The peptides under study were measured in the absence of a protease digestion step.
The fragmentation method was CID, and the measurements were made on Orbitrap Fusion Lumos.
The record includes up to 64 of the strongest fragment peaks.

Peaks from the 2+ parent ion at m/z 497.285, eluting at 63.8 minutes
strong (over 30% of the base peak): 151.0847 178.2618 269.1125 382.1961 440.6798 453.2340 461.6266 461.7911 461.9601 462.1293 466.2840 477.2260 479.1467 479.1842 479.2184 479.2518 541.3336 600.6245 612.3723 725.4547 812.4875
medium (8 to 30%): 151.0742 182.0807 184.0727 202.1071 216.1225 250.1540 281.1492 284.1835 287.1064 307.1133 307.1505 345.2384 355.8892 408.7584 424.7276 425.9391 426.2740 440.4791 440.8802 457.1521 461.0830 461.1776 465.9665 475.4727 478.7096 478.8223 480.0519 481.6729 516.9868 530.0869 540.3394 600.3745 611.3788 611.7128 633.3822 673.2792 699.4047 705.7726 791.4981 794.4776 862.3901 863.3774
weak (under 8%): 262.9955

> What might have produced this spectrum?
IVTQVAISY (98%)

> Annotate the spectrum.
725.4547 is b7, 269.1125 is y2, 612.3723 is b6, 382.1961 is y3, 453.2340 is y4, 812.4875 is b8, 541.3336 is b5, 182.0807 is y1, 794.4776 is b8-H2O

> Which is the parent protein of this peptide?
Membrane-bound glycerophospholipid O-acyltransferase 2 (MBOAT2, Q6ZWT7), residues 420 to 428.